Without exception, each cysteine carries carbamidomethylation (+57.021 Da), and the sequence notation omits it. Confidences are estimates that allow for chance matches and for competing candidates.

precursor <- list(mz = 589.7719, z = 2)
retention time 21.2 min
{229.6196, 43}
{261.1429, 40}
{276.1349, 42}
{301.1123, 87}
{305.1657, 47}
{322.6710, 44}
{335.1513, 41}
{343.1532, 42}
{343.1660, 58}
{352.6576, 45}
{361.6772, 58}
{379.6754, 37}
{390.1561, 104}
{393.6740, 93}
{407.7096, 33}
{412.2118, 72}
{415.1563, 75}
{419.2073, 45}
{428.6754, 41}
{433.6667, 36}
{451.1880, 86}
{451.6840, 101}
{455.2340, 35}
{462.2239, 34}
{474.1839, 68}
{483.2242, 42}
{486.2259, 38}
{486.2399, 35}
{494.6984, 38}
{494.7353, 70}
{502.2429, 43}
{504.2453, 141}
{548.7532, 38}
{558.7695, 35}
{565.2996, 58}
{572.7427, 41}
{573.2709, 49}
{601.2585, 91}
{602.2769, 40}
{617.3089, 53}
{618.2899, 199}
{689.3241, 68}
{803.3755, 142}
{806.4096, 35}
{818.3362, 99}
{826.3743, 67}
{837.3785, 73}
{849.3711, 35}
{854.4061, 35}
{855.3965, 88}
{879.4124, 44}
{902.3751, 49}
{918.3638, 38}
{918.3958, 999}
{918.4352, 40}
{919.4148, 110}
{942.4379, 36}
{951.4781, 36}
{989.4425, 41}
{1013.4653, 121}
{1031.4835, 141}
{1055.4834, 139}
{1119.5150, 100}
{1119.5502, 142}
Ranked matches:
1. M(+15.99)KDLNANDLE (tentative, 50%)
2. M(+15.99)KDLNANDIE (tentative, 50%)
Leucine and isoleucine cannot be told apart here.
Observed mass: 1177.529 Da
Peak assignments (first sequence): 261.1429 (y2), 276.1349 (b2), 301.1123 (AND internal), 393.6740 (b7-NH3++), 415.1563 (NAND internal), 451.1880 (b8-NH3++), 486.2399 (b4-H2O), 504.2453 (b4), 601.2585 (b5-NH3), 618.2899 (b5), 689.3241 (b6), 803.3755 (b7), 918.3958 (b8), 1013.4653 (b9-H2O), 1031.4835 (b9)

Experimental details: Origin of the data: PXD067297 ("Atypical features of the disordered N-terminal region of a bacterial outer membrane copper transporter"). The sample was sourced from Caulobacter vibrioides NA1000. The proteins underwent trypsin digestion. The mass spectrometer used for acquisition was timsTOF Pro.